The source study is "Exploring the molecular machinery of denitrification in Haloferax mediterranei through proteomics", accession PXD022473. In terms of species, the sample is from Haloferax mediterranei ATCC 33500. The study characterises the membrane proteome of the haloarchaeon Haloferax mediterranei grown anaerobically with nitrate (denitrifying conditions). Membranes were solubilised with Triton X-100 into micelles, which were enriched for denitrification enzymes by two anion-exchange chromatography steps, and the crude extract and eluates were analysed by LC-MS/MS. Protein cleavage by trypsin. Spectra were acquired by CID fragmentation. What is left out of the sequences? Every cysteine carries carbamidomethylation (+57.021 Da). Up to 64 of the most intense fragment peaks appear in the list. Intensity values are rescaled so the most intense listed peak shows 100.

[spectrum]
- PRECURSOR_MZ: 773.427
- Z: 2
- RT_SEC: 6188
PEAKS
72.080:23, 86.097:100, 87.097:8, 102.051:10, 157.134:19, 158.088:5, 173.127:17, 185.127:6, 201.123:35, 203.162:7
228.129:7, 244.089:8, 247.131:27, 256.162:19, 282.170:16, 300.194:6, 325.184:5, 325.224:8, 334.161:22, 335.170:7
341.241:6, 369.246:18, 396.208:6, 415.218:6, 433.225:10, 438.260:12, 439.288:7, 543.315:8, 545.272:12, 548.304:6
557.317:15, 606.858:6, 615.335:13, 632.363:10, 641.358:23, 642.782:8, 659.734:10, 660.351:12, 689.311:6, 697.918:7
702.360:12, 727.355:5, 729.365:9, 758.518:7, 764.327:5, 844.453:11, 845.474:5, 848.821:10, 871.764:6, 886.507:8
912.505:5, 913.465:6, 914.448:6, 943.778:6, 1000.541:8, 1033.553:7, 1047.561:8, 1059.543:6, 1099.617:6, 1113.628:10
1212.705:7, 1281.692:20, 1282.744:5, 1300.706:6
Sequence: IAAISGPYLNLVSLN[Deamidated] - 98%
Modifications: deamidation on N15 | Molecular formula: C71H116N16O22 | Explained intensity: 48% | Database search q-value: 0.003 | From protein: ABC transporter substrate-binding protein (oppA, I3R270) | Species: Haloferax mediterranei
Interpreted peaks:
86.097: imm L/I
201.123: int IS
247.131: y2
72.080: imm V
334.161: y3
256.162: b3
157.134: a2
369.246: b4
173.127: int IS-CO
660.351: y6
433.225: y4
1113.628: b11
886.507: b9
1000.541: b10
1212.705: b12
1033.553: y9
185.127: b2
415.218: y4-H2O